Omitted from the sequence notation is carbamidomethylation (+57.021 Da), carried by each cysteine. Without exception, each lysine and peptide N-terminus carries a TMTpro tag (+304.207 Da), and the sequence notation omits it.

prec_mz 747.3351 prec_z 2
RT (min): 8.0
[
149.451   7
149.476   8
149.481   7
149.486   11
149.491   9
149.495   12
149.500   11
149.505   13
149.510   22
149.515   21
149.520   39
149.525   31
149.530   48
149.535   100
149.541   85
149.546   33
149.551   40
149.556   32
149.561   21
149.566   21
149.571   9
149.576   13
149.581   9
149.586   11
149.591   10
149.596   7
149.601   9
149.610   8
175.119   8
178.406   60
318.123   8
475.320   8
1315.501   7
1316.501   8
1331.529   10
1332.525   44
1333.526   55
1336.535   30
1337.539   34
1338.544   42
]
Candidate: GICNCSYCR 0.90
Calculated mass: 1492.6546 Da
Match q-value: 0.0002
Organism: Homo sapiens
Measured neutral mass: 1492.656 Da
Assignments:
  175.119 y1
  475.320 b2
  318.123 y2-NH3

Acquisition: The specimen is from Homo sapiens. Protein cleavage by trypsin. The mass spectrometer used was Orbitrap Fusion Lumos, with HCD as the fragmentation method.